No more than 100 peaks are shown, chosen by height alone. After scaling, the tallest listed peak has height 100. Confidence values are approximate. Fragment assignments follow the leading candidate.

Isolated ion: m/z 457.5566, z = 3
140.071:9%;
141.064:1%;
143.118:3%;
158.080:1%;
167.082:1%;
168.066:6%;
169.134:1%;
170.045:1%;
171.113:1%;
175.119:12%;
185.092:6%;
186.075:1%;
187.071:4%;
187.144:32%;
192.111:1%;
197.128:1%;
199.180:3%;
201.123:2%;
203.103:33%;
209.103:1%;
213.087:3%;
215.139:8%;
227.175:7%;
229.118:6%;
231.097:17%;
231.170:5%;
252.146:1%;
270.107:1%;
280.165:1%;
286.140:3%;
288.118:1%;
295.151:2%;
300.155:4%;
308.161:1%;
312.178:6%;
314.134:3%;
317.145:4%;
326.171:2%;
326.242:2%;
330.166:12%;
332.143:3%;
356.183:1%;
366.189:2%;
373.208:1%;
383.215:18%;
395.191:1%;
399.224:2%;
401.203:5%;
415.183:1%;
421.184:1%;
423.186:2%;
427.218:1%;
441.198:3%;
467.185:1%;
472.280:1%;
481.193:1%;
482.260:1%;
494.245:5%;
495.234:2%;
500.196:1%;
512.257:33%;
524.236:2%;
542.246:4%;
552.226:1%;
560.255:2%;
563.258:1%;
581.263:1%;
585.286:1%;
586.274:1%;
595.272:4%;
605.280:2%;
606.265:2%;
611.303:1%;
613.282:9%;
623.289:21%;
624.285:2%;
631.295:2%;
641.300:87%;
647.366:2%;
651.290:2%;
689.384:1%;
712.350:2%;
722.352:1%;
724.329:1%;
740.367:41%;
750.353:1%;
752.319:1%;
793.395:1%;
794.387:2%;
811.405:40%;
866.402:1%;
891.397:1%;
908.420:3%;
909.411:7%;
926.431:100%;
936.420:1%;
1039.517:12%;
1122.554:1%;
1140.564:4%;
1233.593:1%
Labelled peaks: {"143.118": "AV-CO internal", "171.113": "AV internal", "175.119": "y1", "187.071": "DA internal", "187.144": "TL-CO internal", "192.111": "y3^2+", "197.128": "TL-H2O internal", "201.123": "LD-CO internal", "203.103": "a2", "209.103": "AH internal", "213.087": "b2-H2O", "215.139": "TL internal", "229.118": "LD internal", "231.097": "b2", "286.140": "DAV internal", "295.151": "y2-NH3", "300.155": "LDA internal", "312.178": "y2", "314.134": "b3-H2O", "330.166": "TLD internal", "332.143": "b3", "366.189": "y3-NH3", "383.215": "y3", "399.224": "LDAV internal", "401.203": "TLDA internal", "415.183": "DAVE internal", "427.218": "b4-H2O", "467.185": "EEAH internal", "494.245": "y4-H2O", "495.234": "y4-NH3", "512.257": "y4", "542.246": "b5-H2O", "560.255": "b5", "613.282": "b6-H2O", "623.289": "y5-H2O", "631.295": "b6", "641.300": "y5", "712.350": "b7-H2O", "722.352": "y6-H2O", "740.367": "y6", "793.395": "y7-H2O", "811.405": "y7", "908.420": "y8-H2O", "909.411": "y8-NH3", "926.431": "y8", "1039.517": "y9", "1122.554": "y10-H2O", "1140.564": "y10"}
Peptide call: TETLDAVEEAHR (99%)
Modifications: none; Theoretical neutral mass: 1369.6474 Da; Error: +0.4 ppm; Matched intensity: 85%; Precursor neutral mass: 1369.648 Da; Cleavage: one end was not made by the enzyme; Stretches of unproven order: T1-E2

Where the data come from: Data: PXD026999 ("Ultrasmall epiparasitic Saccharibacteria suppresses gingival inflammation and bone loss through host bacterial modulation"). Organism of origin: Schaalia odontolytica. Sample conditions: material: cell wall; medium: brain heart infusion (BHI) broth; time: 24 h growth; extract: mutanolysin-released cell wall proteins. Peptides were generated by digestion with trypsin. Mass spectrometer used: Orbitrap Fusion.